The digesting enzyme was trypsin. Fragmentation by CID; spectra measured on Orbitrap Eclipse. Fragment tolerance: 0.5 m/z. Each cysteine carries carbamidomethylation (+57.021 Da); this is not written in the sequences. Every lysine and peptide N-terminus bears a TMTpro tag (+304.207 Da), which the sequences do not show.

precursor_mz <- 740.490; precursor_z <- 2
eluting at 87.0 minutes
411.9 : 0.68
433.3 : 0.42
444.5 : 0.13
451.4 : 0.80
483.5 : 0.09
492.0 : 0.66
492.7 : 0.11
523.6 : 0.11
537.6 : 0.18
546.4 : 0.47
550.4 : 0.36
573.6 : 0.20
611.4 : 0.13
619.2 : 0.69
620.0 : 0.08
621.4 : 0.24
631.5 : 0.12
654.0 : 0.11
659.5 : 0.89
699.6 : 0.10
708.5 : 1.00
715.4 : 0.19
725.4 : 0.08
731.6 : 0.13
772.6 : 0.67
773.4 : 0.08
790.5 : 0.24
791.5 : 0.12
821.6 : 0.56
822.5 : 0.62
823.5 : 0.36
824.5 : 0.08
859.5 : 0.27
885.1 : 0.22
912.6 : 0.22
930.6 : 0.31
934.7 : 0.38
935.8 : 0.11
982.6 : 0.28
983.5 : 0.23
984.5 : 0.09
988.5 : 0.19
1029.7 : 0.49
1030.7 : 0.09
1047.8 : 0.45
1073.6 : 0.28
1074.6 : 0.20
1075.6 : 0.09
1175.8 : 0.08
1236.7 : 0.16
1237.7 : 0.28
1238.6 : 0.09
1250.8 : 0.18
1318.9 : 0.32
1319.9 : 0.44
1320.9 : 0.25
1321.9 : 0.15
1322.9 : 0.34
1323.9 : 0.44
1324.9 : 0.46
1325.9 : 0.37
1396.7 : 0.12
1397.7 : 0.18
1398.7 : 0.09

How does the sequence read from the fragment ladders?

The precursor is at m/z 740.490, its charge is 2+, and its neutral mass is 1478.965 Da.

Reading from the C-terminal end, the y series starts at water plus a proton (19.018):
y1 451.4: +432.4 = K(+304.21)
y2 550.4: +99.0 = V
y3 621.4: +71.0 = A
y4 708.5: +87.1 = S
y5 821.6: +113.1 = L/I
y6 934.7: +113.1 = L/I
y7 1047.8: +113.1 = L/I
Last y -> MH+ (whole peptide): 432.2 = Q with the terminal +304.21

b ladder (N-terminus first), start = proton (1.007):
b1 433.3: +432.3 = Q with the terminal +304.21
b2 546.4: +113.1 = L/I
b3 659.5: +113.1 = L/I
b4 772.6: +113.1 = L/I
b5 859.5: +86.9 = S
b6 930.6: +71.1 = A
b7 1029.7: +99.1 = V
What is left from the last b ion to MH+ less water: 432.3 = K(+304.21)

The matching sequence is QLLISAVK, which has a calculated mass of 1478.968 Da. The steps do not tell L from I, so the letters chosen there are not shown by the ladders.

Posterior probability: 0.99
Annotation: y(4) = 708.5, b(3) = 659.5, y(1) = 451.4, b(4) = 772.6, y(5) = 821.6, b(7) = 1029.7, b(2) = 546.4, y(7) = 1047.8, b(1) = 433.3, y(6) = 934.7, y(2) = 550.4, b(6) = 930.6, b(5) = 859.5, y(3) = 621.4, b(6)-H2O = 912.6, precursor-H2O++ = 731.6, a(3) = 631.5, y(6) M+1 = 935.8, b(4) M+1 = 773.4